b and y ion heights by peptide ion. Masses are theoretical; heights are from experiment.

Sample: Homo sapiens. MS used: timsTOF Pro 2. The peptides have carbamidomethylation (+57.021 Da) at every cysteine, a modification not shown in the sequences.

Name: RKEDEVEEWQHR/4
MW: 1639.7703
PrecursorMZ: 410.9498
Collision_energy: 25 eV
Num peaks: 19
265.140 18 b4++
312.178 37 y2
378.183 34 y5++
379.196 34 b6++
414.246 20 b3
440.236 46 y3
442.704 22 y6++
492.238 43 y7++
529.273 100 b4
626.316 58 y4
658.315 18 b5
665.307 6 b10++
755.358 28 y5
757.384 31 b6
884.401 20 y6
886.427 6 b7
983.469 5 y7
1015.469 6 b8
1356.582 6 y10

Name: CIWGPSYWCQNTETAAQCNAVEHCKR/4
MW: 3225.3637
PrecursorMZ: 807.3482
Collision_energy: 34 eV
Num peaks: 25
274.122 39 b2
365.177 67 y5++
460.201 100 b3
517.223 27 b4
587.266 55 y9++
600.303 73 y4
651.296 36 y10++
686.814 77 y11++
701.308 69 b6
722.333 11 y12++
729.346 25 y5
772.856 30 y13++
837.378 30 y14++
864.371 42 b7
887.902 66 y15++
899.452 70 y7
944.923 51 y16++
1008.952 45 y17++
1050.450 51 b8
1088.968 9 y18++
1173.525 8 y9
1210.481 30 b9
1301.584 22 y10
1372.621 39 y11
1553.630 36 b12

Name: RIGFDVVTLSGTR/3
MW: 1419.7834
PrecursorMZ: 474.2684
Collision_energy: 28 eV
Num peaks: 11
295.158 15 b5++
327.214 38 b3
333.188 48 y3
420.220 72 y4
533.304 31 y5
589.309 87 b5
634.352 55 y6
688.378 73 b6
733.420 15 y7
787.446 100 b7
832.489 82 y8

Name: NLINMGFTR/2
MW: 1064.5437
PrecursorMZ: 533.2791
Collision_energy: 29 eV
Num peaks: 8
276.167 57 y2
341.218 32 b3
423.235 79 y3
480.257 80 y4
611.297 41 y5
725.340 92 y6
838.424 100 y7
951.508 30 y8

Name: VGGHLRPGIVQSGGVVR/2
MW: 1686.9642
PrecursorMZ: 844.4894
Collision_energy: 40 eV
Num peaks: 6
430.277 48 y4
464.262 23 b5
620.363 64 b6
986.589 16 b10
1068.616 20 y11
1513.860 100 b16

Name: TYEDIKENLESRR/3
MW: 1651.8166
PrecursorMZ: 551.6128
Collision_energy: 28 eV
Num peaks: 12
265.118 33 b2
387.714 44 y6++
418.252 38 y3
452.236 18 y7++
509.188 19 b4
516.283 35 y8++
572.825 68 y9++
630.339 82 y10++
694.860 100 y11++
774.422 17 y6
776.392 50 y12++
903.464 29 y7